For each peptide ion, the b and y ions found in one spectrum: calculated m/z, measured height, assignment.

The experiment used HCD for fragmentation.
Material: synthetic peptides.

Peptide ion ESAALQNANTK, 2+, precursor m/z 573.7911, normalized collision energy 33
147.11 29 y1
217.08 15 b2
248.16 28 y2
288.12 26 b3
338.17 5 y6^2
359.16 16 b4
362.20 43 y3
394.72 5 y7^2
433.24 35 y4
547.28 75 y5
675.34 100 y6
788.43 95 y7
859.46 55 y8
930.50 26 y9
1017.53 5 y10

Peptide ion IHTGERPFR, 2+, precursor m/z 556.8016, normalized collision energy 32
175.12 46 y1
251.15 100 b2
288.17 3 y4^2
352.20 14 b3
381.21 5 y6^2
419.24 37 y3
431.73 22 y7^2
500.26 98 y8^2
538.26 16 b5
575.34 31 y4
694.36 20 b6
761.41 17 y6
862.45 50 y7
938.48 28 b8

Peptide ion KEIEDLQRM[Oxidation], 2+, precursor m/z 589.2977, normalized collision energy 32
166.05 27 y1
258.14 22 b2
322.15 10 y2
371.23 24 b3
450.21 15 y3
500.27 7 b4
506.77 12 b8^2
563.30 36 y4
615.30 17 b5
678.32 42 y5
728.38 5 b6
807.37 64 y6
856.44 100 b7
920.45 80 y7
1049.49 46 y8

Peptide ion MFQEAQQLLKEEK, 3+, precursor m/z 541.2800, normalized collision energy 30
147.11 24 y1
276.16 19 y2
279.12 34 b2
405.20 15 y3
407.17 10 b3
444.26 4 y7^2
508.29 7 y8^2
533.29 29 y4
536.22 1 b4
543.81 32 y9^2
607.25 3 b5
608.33 66 y10^2
646.38 26 y5
672.36 100 y11^2
745.90 94 y12^2
759.46 19 y6
863.37 1 b7
887.52 13 y7
1015.58 7 y8
1086.62 16 y9
1215.66 12 y10

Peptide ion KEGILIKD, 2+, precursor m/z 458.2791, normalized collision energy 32
134.04 11 y1
258.14 14 b2
262.14 100 y2
375.22 25 y3
428.25 21 b4
488.31 21 y4
541.33 64 b5
654.42 71 b6
658.41 21 y6
787.46 36 y7

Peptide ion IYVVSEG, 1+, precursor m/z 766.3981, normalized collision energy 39
205.08 4 y2
277.15 100 b2
292.11 8 y3
376.22 28 b3
391.18 2 y4
475.29 1 b4

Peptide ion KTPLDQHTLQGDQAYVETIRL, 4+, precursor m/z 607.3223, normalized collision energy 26
132.10 9 y1
230.15 3 b2
288.20 7 y2
365.73 8 y6^2
401.29 8 y3
445.56 2 b12^3
447.26 6 y7^2
461.24 1 b8^2
488.25 5 b13^3
502.33 29 y4
511.93 10 b14^3
517.79 3 b9^2
555.31 3 b5
566.28 1 b15^3
581.81 8 b10^2
610.33 3 b11^2
631.38 75 y5
667.84 21 b12^2
730.45 51 y6
731.87 40 b13^2
753.40 9 y13^2
767.39 100 b14^2
848.92 33 b15^2
893.51 17 y7
898.45 5 b16^2
964.55 3 y8
1034.56 2 b9

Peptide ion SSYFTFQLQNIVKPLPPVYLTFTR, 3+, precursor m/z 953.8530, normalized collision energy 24
175.07 3 b2
338.13 27 b3
485.20 12 b4
498.78 2 y8^2
524.28 1 y4
547.31 100 y9^2
586.25 11 b5
637.37 1 y5
652.37 10 y11^2
716.42 33 y12^2
733.32 5 b6
765.96 8 y13^2
800.43 4 y6
822.50 5 y14^2
827.44 6 b14^2
861.38 6 b7
879.52 16 y15^2
883.98 3 b15^2
899.50 1 y7
932.50 1 b16^2
943.55 29 y16^2
974.46 7 b8
996.55 13 y8
1000.09 34 y17^2
1064.12 44 y18^2
1093.60 80 y9
1102.52 4 b9
1137.65 64 y19^2
1188.18 73 y20^2
1206.69 3 y10
1216.56 4 b10
1261.71 38 y21^2
1303.74 43 y11
1329.65 10 b11
1343.22 6 b23^2
1428.72 11 b12
1431.84 5 y12
1530.90 2 y13
1556.81 2 b13
1766.95 6 b15